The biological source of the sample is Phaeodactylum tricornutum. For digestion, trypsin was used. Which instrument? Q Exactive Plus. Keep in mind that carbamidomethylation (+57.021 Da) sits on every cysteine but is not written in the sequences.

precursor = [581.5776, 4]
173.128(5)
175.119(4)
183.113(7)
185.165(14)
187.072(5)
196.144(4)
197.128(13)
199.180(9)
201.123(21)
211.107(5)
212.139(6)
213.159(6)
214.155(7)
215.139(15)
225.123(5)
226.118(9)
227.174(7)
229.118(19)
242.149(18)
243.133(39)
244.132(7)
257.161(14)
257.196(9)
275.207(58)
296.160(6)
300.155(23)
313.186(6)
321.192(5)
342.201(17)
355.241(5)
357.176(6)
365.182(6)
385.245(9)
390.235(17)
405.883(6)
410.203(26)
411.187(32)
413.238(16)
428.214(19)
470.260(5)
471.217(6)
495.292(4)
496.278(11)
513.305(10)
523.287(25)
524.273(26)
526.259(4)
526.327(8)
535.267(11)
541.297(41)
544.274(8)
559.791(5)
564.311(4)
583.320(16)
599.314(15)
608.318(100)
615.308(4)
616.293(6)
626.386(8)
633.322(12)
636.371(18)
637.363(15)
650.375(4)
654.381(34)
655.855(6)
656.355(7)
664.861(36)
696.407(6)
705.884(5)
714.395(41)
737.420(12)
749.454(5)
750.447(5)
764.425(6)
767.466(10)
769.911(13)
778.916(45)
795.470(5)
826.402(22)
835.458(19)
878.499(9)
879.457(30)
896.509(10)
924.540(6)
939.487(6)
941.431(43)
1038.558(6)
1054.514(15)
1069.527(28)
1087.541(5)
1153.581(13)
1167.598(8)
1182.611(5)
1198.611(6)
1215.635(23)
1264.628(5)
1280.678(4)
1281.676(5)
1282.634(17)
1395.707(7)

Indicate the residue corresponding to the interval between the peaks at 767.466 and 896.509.
Measured gap 129.043 versus residue mass 129.043: a match to glutamate (E).

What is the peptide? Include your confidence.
{"QLADLIIEVLPTRLDQDDKK": "99%"}

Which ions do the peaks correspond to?
- 275.207: y2 +KK
- 390.235: y3 +D
- 633.322: y5 +QD
- 559.791: y9++
- 1215.635: y10 +P
- 608.318: y10++
- 405.883: y10+++
- 664.861: y11++ +L
- 714.395: y12++ +V
- 778.916: y13++ +E
- 835.458: y14++ +I
- 242.149: b2 +QL
- 313.186: b3 +A
- 428.214: b4 +D
- 541.297: b5 +L
- 654.381: b6 +I
- 767.466: b7 +I
- 896.509: b8 +E
- 257.196: y2-H2O
- 244.132: y4-H2O++
- 615.308: y5-H2O
- 616.293: y5-NH3
- 1198.611: y10-NH3
- 599.314: y10-H2O++
- 655.855: y11-H2O++
- 705.884: y12-NH3++
- 769.911: y13-H2O++
- 225.123: b2-NH3
- 296.160: b3-NH3
- 410.203: b4-H2O
- 411.187: b4-NH3
- 523.287: b5-H2O
- 524.273: b5-NH3
- 636.371: b6-H2O
- 749.454: b7-H2O
- 878.499: b8-H2O
- 214.155: a2
- 513.305: a5
- 626.386: a6
- 185.165: int. VL-CO
- 187.072: int. AD
- 199.180: int. LI-CO
- 201.123: int. DL-CO
- 213.159: int. VL
- 215.139: int. IE-CO
- 227.174: int. LI
- 229.118: int. DL
- 243.133: int. IE
- 300.155: int. LAD
- 342.201: int. DLI
- 357.176: int. LDQ
- 413.238: int. LADL
- 583.320: int. PTRLD
- 656.355: y11-H2O++ 13C

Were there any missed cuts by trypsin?
2, namely after R13 and K19.

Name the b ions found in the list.
b2, b3, b4, b5, b6, b7 and b8.

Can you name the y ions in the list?
y2, y3, y5, y9, y10, y11, y12, y13 and y14.

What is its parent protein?
Phosphoribulokinase (Prk, B5Y5F0), residues 237 to 256.